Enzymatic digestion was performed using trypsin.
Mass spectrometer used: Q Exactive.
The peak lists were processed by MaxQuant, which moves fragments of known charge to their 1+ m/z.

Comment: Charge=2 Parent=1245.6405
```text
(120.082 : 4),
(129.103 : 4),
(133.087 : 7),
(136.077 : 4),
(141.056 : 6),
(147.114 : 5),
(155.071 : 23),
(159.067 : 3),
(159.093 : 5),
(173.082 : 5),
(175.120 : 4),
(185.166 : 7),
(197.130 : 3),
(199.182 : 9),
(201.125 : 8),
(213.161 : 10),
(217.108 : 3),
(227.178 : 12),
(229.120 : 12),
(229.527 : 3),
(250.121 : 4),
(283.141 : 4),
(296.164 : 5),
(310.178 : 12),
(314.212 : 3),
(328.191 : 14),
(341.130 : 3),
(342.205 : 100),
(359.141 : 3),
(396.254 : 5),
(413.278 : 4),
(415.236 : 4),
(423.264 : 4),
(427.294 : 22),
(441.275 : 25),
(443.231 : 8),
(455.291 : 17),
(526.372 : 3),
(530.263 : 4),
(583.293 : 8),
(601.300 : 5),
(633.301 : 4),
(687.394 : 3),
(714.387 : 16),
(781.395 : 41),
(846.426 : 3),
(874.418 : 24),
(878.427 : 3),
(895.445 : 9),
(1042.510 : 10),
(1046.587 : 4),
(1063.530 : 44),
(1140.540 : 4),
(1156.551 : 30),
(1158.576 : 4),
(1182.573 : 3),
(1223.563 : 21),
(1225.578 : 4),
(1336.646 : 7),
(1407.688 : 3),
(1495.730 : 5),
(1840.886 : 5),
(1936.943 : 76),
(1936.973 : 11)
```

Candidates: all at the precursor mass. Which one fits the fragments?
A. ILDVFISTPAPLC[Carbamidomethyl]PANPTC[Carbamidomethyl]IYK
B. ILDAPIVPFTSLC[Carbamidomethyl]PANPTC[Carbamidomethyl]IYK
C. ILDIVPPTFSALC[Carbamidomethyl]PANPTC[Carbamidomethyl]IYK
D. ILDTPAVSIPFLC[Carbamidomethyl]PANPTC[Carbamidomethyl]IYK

C: ILDIVPPTFSALC[Carbamidomethyl]PANPTC[Carbamidomethyl]IYK.

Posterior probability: 0.99
Annotated peaks: Imm-F (120.08), y1-18 (129.10), Imm-Y (136.08), y1 (147.11), internal-IV-28 (185.17), internal-VP (197.13), a2 (199.18), internal-LD-28 (201.13), internal-IV (213.16), b2 (227.18), internal-LD (229.12), internal-PAN (283.14), internal-PPT (296.16), y2 (310.18), a3 (314.21), internal-DIV (328.19), internal-PTC[Carbamidomethyl]-18 (341.13), b3 (342.21), internal-PTC[Carbamidomethyl] (359.14), y3 (423.26), a4 (427.29), internal-LDIV (441.28), internal-PPTF (443.23), b4 (455.29), internal-PPTFS (530.26), y4 (583.29), internal-PPTFSA (601.30), y6 (781.40), y7 (895.45), y9 (1063.53), y10 (1223.56), y11 (1336.65), y12 (1407.69), y17 (1936.94)